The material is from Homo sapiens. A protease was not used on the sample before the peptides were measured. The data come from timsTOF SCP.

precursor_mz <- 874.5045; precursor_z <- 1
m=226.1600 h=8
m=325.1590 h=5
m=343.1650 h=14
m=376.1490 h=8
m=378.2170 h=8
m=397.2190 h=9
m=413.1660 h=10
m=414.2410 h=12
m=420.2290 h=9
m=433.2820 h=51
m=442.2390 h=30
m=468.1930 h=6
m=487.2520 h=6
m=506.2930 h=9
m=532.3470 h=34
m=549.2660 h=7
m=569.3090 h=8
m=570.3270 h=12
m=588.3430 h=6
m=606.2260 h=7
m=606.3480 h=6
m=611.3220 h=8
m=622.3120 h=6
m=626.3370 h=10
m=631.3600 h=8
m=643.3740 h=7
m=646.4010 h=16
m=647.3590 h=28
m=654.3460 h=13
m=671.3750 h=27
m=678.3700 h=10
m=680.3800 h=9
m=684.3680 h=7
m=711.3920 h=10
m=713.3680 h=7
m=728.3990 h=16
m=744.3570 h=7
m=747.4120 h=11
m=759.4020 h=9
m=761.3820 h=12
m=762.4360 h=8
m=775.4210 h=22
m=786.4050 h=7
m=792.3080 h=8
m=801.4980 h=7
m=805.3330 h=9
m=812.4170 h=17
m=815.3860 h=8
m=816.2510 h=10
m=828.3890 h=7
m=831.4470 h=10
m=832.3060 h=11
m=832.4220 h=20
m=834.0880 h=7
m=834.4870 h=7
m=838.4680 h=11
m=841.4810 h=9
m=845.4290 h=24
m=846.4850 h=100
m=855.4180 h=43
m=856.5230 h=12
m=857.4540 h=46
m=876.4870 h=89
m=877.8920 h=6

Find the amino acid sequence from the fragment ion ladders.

The precursor ion (m/z 874.5045, charge 1+) has a neutral mass of 873.497 Da.

Stepping through the y ions from the C-terminus, beginning from water plus a proton (19.018):
y(n) 433.2820: +414.2642 = a stretch of undetermined residues
y(n) 532.3470: +99.0650 = V
y(n) 647.3590: +115.0120 = D
y(n) 775.4210: +128.0620 = Q
Last y ion to whole peptide (MH+): 99.08 = V

b fragments, read from the N-terminus, starting with one proton (1.007):
b(n) 343.1650: +342.1577 = a stretch of undetermined residues
b(n) 442.2390: +99.0740 = V
b(n) 570.3270: +128.0880 = K
b(n) 671.3750: +101.0480 = T
b(n) 728.3990: +57.0240 = G
Going from the last b ion to the whole peptide (MH+ minus water): 128.09 = K

The matching sequence is VQDVKTGK, which has a calculated mass of 873.492 Da.

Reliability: 99%
Identified fragments:
b(3) 343.1650
a(4) 414.2410
y(4) 433.2820
b(4) 442.2390
y(5) 532.3470
b(5) 570.3270
a(6) 643.3740
y(6) 647.3590
b(6)-NH3 654.3460
b(6) 671.3750
b(7)-NH3 711.3920
b(7) 728.3990
y(7) 775.4210
precursor-NH3 857.4540